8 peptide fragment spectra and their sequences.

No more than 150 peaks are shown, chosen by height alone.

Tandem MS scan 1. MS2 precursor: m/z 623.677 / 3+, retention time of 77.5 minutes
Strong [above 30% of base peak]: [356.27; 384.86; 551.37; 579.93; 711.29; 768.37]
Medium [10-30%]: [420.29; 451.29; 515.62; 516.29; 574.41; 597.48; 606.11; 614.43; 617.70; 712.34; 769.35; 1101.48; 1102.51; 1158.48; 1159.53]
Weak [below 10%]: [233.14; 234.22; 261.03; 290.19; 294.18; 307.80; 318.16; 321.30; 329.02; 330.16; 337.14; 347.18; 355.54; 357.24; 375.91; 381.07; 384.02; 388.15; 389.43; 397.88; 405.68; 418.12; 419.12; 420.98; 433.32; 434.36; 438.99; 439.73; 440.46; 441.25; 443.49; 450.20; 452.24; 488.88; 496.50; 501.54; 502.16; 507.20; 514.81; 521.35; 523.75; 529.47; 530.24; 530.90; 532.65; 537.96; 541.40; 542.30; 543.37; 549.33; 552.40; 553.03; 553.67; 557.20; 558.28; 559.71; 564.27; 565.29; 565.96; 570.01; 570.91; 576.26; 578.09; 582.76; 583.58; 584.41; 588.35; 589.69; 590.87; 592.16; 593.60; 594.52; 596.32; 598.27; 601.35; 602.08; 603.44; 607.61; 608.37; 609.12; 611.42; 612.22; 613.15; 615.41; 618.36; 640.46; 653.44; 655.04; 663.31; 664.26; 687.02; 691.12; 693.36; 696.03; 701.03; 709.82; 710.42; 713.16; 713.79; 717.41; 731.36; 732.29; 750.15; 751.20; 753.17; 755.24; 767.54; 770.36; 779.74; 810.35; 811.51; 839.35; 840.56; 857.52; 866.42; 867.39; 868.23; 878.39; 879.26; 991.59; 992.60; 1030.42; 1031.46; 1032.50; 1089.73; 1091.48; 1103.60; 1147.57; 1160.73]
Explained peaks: 356.27 is y3++, 384.86 is y4++, 420.29 is y5++, 451.29 is y1+, 452.24 is y1+ 13C, 515.62 is b6++, 516.29 is b2+, 530.24 is y7++, 551.37 is b7++, 579.93 is b8++, 596.32 is y2-H2O+, 614.43 is y2+, 615.41 is y2+ 13C, 617.70 is precursor-H2O+++, 663.31 is b3+, 664.26 is b3+ 13C, 693.36 is y3-H2O+, 709.82 is b10++, 711.29 is y3+, 712.34 is y3+ 13C, 768.37 is y4+, 769.35 is y4+ 13C, 810.35 is b4+, 839.35 is y5+, 867.39 is b5+, 1030.42 is b6+, 1101.48 is b7+, 1102.51 is b7+ 13C, 1158.48 is b8+, 1159.53 is b8+ 13C
Top candidate: (tmtpro)-NPFFGYAGPYK(tmtpro) (99%)

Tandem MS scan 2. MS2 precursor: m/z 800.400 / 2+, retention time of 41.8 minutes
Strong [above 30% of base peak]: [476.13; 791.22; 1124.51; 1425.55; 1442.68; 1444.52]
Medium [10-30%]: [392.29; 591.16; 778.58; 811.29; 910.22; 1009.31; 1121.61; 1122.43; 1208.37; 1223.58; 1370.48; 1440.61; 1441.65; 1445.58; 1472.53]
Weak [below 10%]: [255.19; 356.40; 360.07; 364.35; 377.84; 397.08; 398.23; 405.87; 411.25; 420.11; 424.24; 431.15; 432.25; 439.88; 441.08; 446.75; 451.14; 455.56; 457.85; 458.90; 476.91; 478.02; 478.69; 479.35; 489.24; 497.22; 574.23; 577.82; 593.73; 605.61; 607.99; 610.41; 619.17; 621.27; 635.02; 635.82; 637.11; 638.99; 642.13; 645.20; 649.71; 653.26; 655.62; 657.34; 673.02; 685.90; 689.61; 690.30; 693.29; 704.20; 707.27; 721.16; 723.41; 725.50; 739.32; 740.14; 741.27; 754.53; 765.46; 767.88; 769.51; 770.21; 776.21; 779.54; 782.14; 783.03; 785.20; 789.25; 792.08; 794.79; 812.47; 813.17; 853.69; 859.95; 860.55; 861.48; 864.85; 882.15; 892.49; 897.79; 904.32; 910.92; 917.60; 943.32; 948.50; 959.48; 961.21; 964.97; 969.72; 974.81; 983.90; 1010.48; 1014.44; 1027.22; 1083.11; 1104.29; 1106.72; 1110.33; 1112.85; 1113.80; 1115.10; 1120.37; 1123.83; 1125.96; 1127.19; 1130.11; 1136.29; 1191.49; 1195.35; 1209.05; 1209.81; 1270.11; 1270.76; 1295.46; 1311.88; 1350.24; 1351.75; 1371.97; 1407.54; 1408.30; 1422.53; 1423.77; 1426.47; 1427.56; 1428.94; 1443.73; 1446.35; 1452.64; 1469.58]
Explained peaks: 360.07 is y3-NH3+, 392.29 is b1+, 451.14 is a2+, 476.13 is y4+, 479.35 is b2+, 574.23 is y5-NH3+, 591.16 is y5+, 690.30 is y6+, 740.14 is b4+, 741.27 is b4+ 13C, 789.25 is y7+, 791.22 is precursor-H2O++, 811.29 is b5+, 812.47 is b5+ 13C, 910.22 is b6+, 943.32 is y9-H2O+, 1009.31 is b7+, 1010.48 is b7+ 13C, 1121.61 is y10+, 1124.51 is b8+, 1191.49 is y11-NH3+, 1208.37 is y11+, 1223.58 is b9+, 1407.54 is b11-H2O+, 1425.55 is b11+, 1426.47 is b11+ 13C
Top candidate: (tmtpro)-SSC(cam)TAVVDVSDR (99%)

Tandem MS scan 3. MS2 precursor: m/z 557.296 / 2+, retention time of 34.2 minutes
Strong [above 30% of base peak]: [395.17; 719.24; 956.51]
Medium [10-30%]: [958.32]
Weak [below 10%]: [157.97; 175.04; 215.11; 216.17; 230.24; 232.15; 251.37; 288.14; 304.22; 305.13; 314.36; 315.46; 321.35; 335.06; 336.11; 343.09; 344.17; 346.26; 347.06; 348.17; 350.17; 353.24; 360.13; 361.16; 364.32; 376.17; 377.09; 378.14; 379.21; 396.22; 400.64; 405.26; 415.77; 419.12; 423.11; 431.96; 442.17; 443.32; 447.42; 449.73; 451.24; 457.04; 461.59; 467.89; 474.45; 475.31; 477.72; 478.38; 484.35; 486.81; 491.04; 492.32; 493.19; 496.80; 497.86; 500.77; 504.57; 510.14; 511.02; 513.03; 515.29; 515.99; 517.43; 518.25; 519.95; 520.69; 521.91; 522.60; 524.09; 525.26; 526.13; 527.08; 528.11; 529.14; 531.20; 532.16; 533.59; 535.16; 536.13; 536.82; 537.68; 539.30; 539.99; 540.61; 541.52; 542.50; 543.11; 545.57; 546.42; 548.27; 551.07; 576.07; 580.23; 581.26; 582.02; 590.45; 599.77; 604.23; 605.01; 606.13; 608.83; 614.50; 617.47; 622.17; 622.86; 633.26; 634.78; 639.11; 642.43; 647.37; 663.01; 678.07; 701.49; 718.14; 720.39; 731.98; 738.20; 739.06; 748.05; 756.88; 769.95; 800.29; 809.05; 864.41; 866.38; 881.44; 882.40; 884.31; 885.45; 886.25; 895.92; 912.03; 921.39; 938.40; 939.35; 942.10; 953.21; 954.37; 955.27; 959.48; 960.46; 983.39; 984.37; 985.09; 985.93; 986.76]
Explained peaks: 376.17 is b1+, 377.09 is b1+ 13C, 378.14 is y3-NH3+, 379.21 is y3-NH3+ 13C, 395.17 is y3+, 396.22 is y3+ 13C, 475.31 is b2+, 510.14 is y4+, 511.02 is y4+ 13C, 548.27 is precursor-H2O++, 604.23 is b3+, 719.24 is b4+, 738.20 is y6+, 739.06 is y6+ 13C, 882.40 is b5+, 939.35 is b6+
Top candidate: (tmtpro)-AVEDYGR (99%)

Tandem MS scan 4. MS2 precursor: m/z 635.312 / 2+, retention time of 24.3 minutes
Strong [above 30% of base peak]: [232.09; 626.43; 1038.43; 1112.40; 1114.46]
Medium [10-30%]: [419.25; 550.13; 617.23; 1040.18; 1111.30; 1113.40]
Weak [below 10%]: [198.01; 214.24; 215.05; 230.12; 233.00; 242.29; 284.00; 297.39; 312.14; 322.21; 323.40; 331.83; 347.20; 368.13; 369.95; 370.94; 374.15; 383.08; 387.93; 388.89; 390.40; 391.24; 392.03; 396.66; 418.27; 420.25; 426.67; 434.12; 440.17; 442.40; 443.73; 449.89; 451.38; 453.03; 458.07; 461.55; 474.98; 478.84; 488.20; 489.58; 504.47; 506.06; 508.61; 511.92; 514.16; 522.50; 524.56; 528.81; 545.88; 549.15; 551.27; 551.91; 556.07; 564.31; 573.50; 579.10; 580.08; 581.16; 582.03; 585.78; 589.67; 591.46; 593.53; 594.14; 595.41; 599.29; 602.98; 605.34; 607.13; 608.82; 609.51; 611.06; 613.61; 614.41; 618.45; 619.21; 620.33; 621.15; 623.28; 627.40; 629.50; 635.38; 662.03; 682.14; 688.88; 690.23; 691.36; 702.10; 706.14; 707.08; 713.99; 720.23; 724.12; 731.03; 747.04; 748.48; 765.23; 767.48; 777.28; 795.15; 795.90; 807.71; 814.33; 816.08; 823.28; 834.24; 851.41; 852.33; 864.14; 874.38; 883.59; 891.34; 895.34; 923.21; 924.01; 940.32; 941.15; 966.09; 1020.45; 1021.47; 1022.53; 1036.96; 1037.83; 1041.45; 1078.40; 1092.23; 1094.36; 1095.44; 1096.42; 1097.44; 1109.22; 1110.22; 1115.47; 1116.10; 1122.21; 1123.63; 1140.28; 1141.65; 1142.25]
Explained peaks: 215.05 is y2-NH3+, 232.09 is y2+, 347.20 is y3+, 419.25 is b1+, 420.25 is b1+ 13C, 550.13 is b2+, 551.27 is b2+ 13C, 620.33 is b3-NH3+, 626.43 is precursor-H2O++, 706.14 is b4-H2O+, 720.23 is y8+, 777.28 is b5-H2O+, 851.41 is y9+, 923.21 is b7+, 924.01 is b7+ 13C, 1021.47 is b8-NH3+, 1022.53 is b8-NH3+ 13C, 1038.43 is b8+, 1095.44 is b9+
Top candidate: (tmtpro)-NMSSAGADGR (99%)

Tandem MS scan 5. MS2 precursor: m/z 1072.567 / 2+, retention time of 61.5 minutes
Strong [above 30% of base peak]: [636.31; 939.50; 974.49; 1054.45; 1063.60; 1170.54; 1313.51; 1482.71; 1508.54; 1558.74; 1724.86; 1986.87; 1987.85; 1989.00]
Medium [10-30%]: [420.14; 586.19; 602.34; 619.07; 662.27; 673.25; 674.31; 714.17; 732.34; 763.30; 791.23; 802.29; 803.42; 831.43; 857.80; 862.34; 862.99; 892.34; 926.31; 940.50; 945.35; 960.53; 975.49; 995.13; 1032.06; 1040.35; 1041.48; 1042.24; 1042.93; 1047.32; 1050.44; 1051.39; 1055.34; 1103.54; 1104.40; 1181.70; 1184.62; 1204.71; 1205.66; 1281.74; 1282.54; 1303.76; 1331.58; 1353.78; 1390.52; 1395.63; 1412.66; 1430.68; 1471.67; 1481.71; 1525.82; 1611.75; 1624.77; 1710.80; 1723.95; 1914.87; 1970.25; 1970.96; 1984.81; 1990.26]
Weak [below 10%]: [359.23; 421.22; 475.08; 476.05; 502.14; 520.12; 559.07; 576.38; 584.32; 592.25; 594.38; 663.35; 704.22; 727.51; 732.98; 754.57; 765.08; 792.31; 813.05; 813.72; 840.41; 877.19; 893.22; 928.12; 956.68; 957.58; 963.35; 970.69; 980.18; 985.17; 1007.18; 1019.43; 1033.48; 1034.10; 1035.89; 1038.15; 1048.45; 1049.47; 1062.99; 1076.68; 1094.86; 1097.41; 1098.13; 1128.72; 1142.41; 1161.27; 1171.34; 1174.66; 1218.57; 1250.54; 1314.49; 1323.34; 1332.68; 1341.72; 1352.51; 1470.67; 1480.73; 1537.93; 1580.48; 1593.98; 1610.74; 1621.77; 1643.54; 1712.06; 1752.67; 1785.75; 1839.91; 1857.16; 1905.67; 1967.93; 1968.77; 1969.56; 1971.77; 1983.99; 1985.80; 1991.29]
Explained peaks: 502.14 is b2-H2O+, 520.12 is b2+, 636.31 is y6+, 732.34 is y7-NH3+, 813.05 is y15++, 974.49 is y9+, 975.49 is y9+ 13C, 1041.48 is b7+, 1063.60 is precursor-H2O++, 1103.54 is y10+, 1104.40 is y10+ 13C, 1170.54 is b8+, 1174.66 is y11+, 1250.54 is b9-NH3+, 1303.76 is y12+, 1390.52 is y13+, 1395.63 is b10+, 1480.73 is a11+, 1508.54 is b11+, 1624.77 is y15+
Top candidate: (tmtpro)-SQSFSEAEPQLPPAPVR (99%)

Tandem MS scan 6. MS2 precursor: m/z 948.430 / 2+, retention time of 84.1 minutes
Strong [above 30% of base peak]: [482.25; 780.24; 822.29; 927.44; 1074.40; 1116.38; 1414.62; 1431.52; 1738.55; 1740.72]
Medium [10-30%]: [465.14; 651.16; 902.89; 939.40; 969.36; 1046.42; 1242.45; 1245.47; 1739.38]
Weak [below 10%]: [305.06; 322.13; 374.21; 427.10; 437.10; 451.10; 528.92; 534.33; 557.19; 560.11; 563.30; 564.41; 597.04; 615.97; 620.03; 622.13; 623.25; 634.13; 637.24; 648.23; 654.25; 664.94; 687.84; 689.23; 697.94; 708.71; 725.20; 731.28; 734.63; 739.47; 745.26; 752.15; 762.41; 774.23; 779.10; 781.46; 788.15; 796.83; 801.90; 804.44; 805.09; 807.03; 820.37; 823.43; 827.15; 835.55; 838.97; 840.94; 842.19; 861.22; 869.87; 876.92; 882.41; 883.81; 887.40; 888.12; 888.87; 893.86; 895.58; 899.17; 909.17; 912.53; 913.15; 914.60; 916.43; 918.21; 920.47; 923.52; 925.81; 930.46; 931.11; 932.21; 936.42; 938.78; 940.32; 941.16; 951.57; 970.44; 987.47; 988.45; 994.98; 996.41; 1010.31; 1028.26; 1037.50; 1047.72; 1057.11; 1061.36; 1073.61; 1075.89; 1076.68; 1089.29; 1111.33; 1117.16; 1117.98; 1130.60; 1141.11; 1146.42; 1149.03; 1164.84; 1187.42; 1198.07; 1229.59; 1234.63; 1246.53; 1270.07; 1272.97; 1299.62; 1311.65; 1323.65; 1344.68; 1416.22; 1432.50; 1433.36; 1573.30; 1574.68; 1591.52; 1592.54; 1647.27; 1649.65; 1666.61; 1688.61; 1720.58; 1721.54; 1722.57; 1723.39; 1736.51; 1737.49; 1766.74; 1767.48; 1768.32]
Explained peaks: 305.06 is y2-NH3+, 322.13 is y2+, 437.10 is a1+, 465.14 is b1+, 482.25 is y3+, 637.24 is y5-NH3+, 651.16 is b2+, 654.25 is y5+, 725.20 is y6+, 780.24 is b3+, 822.29 is y7+, 823.43 is y7+ 13C, 927.44 is b4+, 939.40 is precursor-H2O++, 969.36 is y8+, 970.44 is y8+ 13C, 1046.42 is a5+, 1074.40 is b5+, 1116.38 is y9+, 1242.45 is b7+, 1245.47 is y10+, 1246.53 is y10+ 13C, 1299.62 is b8+, 1414.62 is b9+, 1431.52 is y11+, 1432.50 is y11+ 13C, 1574.68 is b10+
Top candidate: (tmtpro)-C(cam)WEFFPAGDC(cam)FR (99%)

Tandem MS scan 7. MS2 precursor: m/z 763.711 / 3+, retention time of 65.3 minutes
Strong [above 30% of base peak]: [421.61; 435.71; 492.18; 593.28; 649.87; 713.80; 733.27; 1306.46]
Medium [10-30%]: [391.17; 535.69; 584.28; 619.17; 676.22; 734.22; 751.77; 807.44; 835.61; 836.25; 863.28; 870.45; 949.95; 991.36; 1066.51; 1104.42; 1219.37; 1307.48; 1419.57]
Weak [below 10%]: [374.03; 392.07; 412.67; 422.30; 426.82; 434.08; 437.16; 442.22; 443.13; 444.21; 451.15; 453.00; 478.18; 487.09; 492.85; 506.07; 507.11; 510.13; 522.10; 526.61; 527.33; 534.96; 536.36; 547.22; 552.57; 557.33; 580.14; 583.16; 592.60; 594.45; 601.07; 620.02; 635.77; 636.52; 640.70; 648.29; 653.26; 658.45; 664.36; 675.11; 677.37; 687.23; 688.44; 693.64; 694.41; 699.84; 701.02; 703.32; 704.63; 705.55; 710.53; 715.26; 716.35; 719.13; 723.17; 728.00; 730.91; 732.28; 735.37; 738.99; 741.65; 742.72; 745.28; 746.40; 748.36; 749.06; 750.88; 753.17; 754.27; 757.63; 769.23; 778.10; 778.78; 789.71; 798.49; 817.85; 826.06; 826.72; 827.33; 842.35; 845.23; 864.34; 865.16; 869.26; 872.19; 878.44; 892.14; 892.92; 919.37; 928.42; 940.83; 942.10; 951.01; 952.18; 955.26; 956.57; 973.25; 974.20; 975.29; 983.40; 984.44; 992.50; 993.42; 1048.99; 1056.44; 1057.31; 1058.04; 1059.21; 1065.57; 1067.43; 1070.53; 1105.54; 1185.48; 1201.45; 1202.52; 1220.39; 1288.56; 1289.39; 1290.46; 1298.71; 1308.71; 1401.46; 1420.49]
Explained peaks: 391.17 is y3+, 392.07 is y3+ 13C, 434.08 is b1+, 435.71 is b5++, 492.18 is b6++, 506.07 is y4+, 507.11 is y4+ 13C, 535.69 is b7++, 547.22 is b2+, 584.28 is b8-H2O++, 593.28 is b8++, 619.17 is y5+, 620.02 is y5+ 13C, 649.87 is b9++, 676.22 is b3+, 677.37 is b3+ 13C, 713.80 is b10++, 715.26 is b4-H2O+, 733.27 is b4+, 734.22 is y6+, 735.37 is y6+ 13C, 807.44 is y14++, 835.61 is b12++, 845.23 is y7-H2O+, 863.28 is y7+, 864.34 is y7+ 13C, 870.45 is b5+, 928.42 is y16++, 949.95 is b14++, 983.40 is b6+, 991.36 is y8+, 992.50 is y8+ 13C, 1058.04 is b16++, 1104.42 is y9+, 1105.54 is y9+ 13C, 1219.37 is y10+, 1220.39 is y10+ 13C, 1306.46 is y11+, 1307.48 is y11+ 13C, 1419.57 is y12+, 1420.49 is y12+ 13C
Top candidate: (tmtpro)-ELEGHISDLQEDLDSER (99%)

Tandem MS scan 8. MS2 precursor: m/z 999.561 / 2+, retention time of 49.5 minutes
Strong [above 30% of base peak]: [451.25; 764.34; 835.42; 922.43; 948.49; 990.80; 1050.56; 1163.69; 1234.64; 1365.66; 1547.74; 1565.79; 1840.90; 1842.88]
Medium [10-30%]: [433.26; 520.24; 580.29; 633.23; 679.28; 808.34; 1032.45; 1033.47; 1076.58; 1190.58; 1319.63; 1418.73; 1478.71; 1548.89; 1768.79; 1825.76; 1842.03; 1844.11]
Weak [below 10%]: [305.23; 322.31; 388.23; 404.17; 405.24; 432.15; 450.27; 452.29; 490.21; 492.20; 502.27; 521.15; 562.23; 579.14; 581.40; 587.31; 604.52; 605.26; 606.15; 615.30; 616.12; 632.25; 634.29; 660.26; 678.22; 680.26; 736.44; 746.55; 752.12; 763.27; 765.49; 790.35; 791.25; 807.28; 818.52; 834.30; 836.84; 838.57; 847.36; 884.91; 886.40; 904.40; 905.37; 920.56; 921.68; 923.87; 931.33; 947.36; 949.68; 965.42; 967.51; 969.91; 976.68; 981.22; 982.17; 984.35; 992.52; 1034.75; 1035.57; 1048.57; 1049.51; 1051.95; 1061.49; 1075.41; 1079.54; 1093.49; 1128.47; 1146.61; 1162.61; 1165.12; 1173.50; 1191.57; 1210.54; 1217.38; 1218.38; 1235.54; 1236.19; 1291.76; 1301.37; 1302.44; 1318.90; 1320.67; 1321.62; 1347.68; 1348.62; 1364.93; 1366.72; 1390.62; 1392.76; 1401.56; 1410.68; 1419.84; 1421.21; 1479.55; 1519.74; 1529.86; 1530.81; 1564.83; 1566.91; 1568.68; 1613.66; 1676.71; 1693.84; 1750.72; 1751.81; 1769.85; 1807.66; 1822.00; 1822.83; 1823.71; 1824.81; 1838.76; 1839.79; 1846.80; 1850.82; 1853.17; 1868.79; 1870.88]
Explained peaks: 405.24 is a1+, 433.26 is b1+, 451.25 is y1+, 452.29 is y1+ 13C, 492.20 is a2+, 502.27 is b2-H2O+, 520.24 is b2+, 521.15 is b2+ 13C, 562.23 is y2-H2O+, 580.29 is y2+, 581.40 is y2+ 13C, 605.26 is a3+, 615.30 is b3-H2O+, 616.12 is b3-H2O+ 13C, 633.23 is b3+, 634.29 is b3+ 13C, 679.28 is y3+, 680.26 is y3+ 13C, 736.44 is a4+, 764.34 is b4+, 765.49 is b4+ 13C, 790.35 is y4-H2O+, 791.25 is y4-H2O+ 13C, 808.34 is y4+, 835.42 is b5+, 905.37 is y5-NH3+, 920.56 is a6+, 922.43 is y5+, 948.49 is b6+, 949.68 is b6+ 13C, 990.80 is precursor-H2O++, 1032.45 is y6-H2O+, 1033.47 is y6-NH3+, 1050.56 is y6+, 1076.58 is b7+, 1163.69 is y7+, 1190.58 is b8+, 1191.57 is b8+ 13C, 1234.64 is y8+, 1235.54 is y8+ 13C, 1319.63 is b9+, 1320.67 is b9+ 13C, 1348.62 is y9-NH3+, 1365.66 is y9+, 1366.72 is y9+ 13C, 1418.73 is b10+, 1419.84 is b10+ 13C, 1478.71 is y10+, 1479.55 is y10+ 13C, 1530.81 is b11-NH3+, 1547.74 is b11+, 1548.89 is b11+ 13C, 1565.79 is y11+, 1566.91 is y11+ 13C
Top candidate: (tmtpro)-QSIMAIQNEVEK(tmtpro) (99%)

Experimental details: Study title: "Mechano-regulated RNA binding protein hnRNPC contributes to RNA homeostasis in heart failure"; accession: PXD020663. The sample analysed here came from Homo sapiens. Protein cleavage by trypsin. Fragmentation: CID; instrument: Orbitrap Fusion Lumos. Fragments were measured at unit resolution, so match them within 0.5 m/z.